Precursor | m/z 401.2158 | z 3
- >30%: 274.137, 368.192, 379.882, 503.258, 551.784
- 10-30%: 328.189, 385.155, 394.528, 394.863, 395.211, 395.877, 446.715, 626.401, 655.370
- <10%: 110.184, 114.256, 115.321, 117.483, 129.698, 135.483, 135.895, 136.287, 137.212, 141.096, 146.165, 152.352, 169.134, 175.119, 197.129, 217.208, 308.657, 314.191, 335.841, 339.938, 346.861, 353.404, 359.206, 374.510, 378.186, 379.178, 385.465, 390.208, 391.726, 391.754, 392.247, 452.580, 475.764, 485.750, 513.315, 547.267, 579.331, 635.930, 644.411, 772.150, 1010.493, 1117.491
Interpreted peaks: 175.119 y1+ +R, 379.178 y3+ +GM[Oxidation], 547.267 y5+ +PA, 274.137 y5++, 378.186 y7++ +AH, 446.715 y8++ +H, 503.258 y9++ +L, 335.841 y9+++, 551.784 y10++ +P, 368.192 y10+++, 197.129 b2+ +VP, 655.370 b6+, 328.189 b6++, 169.134 a2+, 379.882 parent-CH4SO+++, 395.211 parent-H2O+++
Likeliest peptide: VPLHAHPAGM[Oxidation]R [0.99]
Modified residues: oxidation on M10; Molecular formula: C52H84N18O13S; Matched intensity: 65%; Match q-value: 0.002; Protein match: Polymerase delta-interacting protein 3 (Poldip3, Q8BG81); Measured neutral mass: 1200.626 Da; Cleavage: one end was not made by the enzyme; Order taken from the database: A5-H6, P7-A8, G9-M10

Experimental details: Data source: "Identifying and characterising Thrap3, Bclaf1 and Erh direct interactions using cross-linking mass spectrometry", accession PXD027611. Sampled organism(s): Mus musculus. Conditions of this sample: strain: mouse embryonic stem cells; material: nuclear extract; treatment: DSSO cross-linking; extract: anti-ARID1A immunoprecipitation, high-pH reversed-phase fractionated. Proteins were cut into peptides with trypsin. For these measurements the instrument was Orbitrap Fusion Lumos and fragmentation was done by CID.